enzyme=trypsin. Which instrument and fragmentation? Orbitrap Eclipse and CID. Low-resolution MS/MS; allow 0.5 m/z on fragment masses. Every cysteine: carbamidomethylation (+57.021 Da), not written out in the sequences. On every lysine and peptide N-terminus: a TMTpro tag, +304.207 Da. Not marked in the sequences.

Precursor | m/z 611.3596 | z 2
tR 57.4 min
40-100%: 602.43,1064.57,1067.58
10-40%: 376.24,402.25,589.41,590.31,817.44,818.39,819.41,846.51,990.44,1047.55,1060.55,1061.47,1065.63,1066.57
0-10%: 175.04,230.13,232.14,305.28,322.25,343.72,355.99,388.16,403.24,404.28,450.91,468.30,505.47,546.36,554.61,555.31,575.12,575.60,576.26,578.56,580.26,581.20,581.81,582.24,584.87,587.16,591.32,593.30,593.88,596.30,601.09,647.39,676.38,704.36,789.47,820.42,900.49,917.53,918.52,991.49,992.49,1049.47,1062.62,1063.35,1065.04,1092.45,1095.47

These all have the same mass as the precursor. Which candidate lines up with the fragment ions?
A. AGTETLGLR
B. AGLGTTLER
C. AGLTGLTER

Candidate C, AGLTGLTER. Matched ions (b and y): 6 for A, 9 for B and 12 for C.

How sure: confident
Ion assignments: 602.43 is precursor-H2O²⁺, 1047.55 is b(8), 376.24 is b(1), 817.44 is b(6), 846.51 is y(8), 704.36 is b(5), 546.36 is b(3), 900.49 is b(7)-H2O, 918.52 is b(7), 647.39 is b(4), 175.04 is y(1), 388.16 is y(3)-NH3